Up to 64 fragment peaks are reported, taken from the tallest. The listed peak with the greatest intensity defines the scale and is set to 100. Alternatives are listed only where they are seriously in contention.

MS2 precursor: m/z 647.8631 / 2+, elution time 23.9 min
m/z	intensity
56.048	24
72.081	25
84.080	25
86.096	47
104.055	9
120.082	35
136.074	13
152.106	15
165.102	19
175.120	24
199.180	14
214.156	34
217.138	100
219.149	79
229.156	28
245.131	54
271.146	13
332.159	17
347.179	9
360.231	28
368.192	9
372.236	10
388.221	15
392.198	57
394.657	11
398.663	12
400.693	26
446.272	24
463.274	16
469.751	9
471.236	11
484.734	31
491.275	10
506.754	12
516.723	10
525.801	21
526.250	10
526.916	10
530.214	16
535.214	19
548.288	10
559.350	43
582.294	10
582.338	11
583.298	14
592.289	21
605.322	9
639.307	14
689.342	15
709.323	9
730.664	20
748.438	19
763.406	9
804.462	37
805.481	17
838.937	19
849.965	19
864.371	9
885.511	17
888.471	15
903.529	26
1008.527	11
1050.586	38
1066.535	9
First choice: MIFVGTSLGTIR (almost certain)
Chemical formula: C58H99N15O16S
Mass error: +0.1 ppm
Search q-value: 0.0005
Protein match: Cilia- and flagella-associated protein 57 (CFAP57, F6TVM2)
Location: 608-619
Protein's organism: Equus caballus
Measured neutral mass: 1293.712 Da
Interpreted peaks:
56.048	24	unassigned
72.081	25	Imm-V
84.080	25	unassigned
86.096	47	Imm-L/I
104.055	9	Imm-M
120.082	35	Imm-F
136.074	13	unassigned
152.106	15	unassigned
165.102	19	unassigned
175.120	24	y1+
199.180	14	unassigned
214.156	34	unassigned
217.138	100	a2+
219.149	79	unassigned
229.156	28	unassigned
245.131	54	b2+
271.146	13	unassigned
332.159	17	unassigned
347.179	9	unassigned
360.231	28	unassigned
368.192	9	unassigned
372.236	10	unassigned
388.221	15	unassigned
392.198	57	b3+
394.657	11	unassigned
398.663	12	unassigned
400.693	26	unassigned
446.272	24	y4+
463.274	16	a4+
469.751	9	unassigned
471.236	11	unassigned
484.734	31	unassigned
491.275	10	b4+
506.754	12	unassigned
516.723	10	unassigned
525.801	21	y10++
526.250	10	unassigned
526.916	10	unassigned
530.214	16	unassigned
535.214	19	unassigned
548.288	10	b5+
559.350	43	y5+
582.294	10	unassigned
582.338	11	y11++
583.298	14	unassigned
592.289	21	unassigned
605.322	9	unassigned
639.307	14	unassigned
689.342	15	unassigned
709.323	9	unassigned
730.664	20	unassigned
748.438	19	unassigned
763.406	9	unassigned
804.462	37	y8+
805.481	17	unassigned
838.937	19	unassigned
849.965	19	unassigned
864.371	9	unassigned
885.511	17	y9-H2O+
888.471	15	b9-H2O+
903.529	26	y9+
1008.527	11	unassigned
1050.586	38	y10+
1066.535	9	unassigned

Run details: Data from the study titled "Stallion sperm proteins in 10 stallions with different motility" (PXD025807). Source species: Equus caballus. Experimental condition: material: spermatozoa; method: reversed-phase UHPLC, positive ESI, Q-TOF, auto MS/MS, label-free. Digestion: trypsin. Fragmentation method: CID.